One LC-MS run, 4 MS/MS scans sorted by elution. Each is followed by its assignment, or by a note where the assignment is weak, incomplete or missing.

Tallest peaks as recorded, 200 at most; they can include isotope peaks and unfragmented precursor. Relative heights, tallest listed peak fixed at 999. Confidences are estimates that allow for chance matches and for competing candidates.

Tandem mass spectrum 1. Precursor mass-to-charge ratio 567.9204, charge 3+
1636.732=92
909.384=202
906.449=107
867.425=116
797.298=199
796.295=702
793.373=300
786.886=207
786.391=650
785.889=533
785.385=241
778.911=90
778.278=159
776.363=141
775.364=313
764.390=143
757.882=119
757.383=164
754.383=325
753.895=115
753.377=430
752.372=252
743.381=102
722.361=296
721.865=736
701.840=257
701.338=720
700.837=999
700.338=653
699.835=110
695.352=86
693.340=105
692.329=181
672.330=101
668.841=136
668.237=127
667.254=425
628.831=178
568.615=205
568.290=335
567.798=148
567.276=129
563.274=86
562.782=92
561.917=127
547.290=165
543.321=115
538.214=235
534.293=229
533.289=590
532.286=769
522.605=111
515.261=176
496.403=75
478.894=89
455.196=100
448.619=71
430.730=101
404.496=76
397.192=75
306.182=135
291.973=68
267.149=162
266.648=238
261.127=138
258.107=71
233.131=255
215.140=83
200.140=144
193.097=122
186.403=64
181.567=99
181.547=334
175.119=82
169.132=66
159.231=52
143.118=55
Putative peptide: AKEYEATLEEC(+57.02)C(+57.02)AK
Conf.: very likely, 90%
Also possible: none close
Annotation: 200.140 b2, 397.192 b7^2, 455.196 y7^2, 538.214 y4, 561.917 p-H2O^3, 667.254 y5, 692.329 b6, 775.364 b7-H2O, 776.363 b7-H2O 13C, 778.278 y6-H2O, 793.373 b7, 796.295 y6, 797.298 y6 13C, 906.449 b8, 909.384 y7

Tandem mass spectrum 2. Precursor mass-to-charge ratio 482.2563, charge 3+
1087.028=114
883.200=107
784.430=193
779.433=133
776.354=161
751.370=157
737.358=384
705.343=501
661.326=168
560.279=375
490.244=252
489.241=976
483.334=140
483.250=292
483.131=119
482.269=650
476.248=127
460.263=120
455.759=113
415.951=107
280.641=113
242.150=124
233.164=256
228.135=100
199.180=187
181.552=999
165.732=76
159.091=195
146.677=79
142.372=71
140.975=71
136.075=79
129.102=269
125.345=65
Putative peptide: KLQIWDTAGQER
Conf.: very likely, 85%
Also possible: none close
Annotation: 159.091 imm W, 233.164 b4-H2O^2, 280.641 y5^2, 476.248 p-H2O^3, 489.241 y4, 490.244 y4 13C, 560.279 y5, 661.326 y6, 776.354 y7, 784.430 b6

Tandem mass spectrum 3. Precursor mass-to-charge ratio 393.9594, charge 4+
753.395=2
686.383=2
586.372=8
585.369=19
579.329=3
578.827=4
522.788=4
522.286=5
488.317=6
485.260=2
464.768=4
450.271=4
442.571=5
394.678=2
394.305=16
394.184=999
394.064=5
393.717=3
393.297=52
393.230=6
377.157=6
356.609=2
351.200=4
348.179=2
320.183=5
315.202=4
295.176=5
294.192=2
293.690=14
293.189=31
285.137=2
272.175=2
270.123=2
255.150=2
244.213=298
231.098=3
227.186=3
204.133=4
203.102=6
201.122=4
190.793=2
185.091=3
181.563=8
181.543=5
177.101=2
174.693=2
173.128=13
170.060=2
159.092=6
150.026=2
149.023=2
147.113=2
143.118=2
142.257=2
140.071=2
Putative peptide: TEWLDGK(+57.02)HVVFGK
Conf.: long shot, 20%
Also possible: TEWLDGKH(+57.02)VVFGK (long shot, 15%)
These differ only in where the modification sits.
Annotation (best match): 147.113 y1, 159.092 imm W, 203.102 a2, 204.133 y2, 231.098 b2, 351.200 y3, 450.271 y4, 464.768 y8^2, 522.286 y9^2, 522.788 y9^2 13C, 578.827 y10^2, 579.329 y10^2 13C, 686.383 y6

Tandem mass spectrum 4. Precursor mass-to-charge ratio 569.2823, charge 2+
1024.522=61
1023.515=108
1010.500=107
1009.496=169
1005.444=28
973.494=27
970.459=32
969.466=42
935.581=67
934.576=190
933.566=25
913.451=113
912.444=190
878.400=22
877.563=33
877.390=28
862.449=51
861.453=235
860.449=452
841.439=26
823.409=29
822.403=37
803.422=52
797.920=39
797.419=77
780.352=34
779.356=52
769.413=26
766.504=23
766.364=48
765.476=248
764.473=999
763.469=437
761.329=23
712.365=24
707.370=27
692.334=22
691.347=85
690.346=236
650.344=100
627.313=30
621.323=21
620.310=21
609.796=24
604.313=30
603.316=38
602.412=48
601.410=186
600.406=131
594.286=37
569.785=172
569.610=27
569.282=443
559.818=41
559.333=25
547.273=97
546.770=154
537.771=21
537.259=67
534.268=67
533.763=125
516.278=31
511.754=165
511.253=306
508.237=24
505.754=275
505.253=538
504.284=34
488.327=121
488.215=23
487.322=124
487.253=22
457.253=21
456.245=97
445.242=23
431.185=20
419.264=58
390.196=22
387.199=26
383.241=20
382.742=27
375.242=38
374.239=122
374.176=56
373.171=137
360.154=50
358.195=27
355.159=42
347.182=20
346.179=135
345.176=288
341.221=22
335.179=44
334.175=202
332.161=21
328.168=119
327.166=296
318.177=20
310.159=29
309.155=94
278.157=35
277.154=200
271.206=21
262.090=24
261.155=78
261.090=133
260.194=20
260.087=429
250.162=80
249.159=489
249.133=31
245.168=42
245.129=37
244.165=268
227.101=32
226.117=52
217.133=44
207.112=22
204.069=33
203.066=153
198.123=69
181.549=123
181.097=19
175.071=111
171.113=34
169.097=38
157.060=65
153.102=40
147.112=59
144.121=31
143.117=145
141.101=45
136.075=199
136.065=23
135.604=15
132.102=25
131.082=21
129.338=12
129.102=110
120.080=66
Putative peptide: (+57.02)-APFDLFENK
Conf.: toss-up, 40%
Also possible: none close
Annotation: 120.080 imm F, 129.102 y1-H2O, 147.112 y1, 198.123 a2, 226.117 b2, 261.155 y2, 373.171 y3-NH3, 374.176 y3-NH3 13C, 390.196 y3, 488.215 b4, 505.253 y8^2, 505.754 y8^2 13C, 537.259 y4, 569.282 p^2, 569.785 p^2 13C, 650.344 y5, 877.390 b7, 878.400 b7 13C, 912.444 y7, 913.451 y7 13C, 1009.496 y8, 1010.500 y8 13C

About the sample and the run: Organism of origin: Mus musculus. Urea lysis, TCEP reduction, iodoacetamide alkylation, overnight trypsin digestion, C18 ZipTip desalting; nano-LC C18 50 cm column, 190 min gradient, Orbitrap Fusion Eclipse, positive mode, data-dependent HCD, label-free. Experimental condition: strain: immortalized bone-marrow-derived macrophages (iBMDM); material: cells; genotype: AOAH knockout; treatment: Pam3CSK4 priming then transfected Kdo2-lipid A (double stimulation); time: 6 h priming then 24 h transfection. Proteolysis: trypsin. Fragmentation technique: HCD.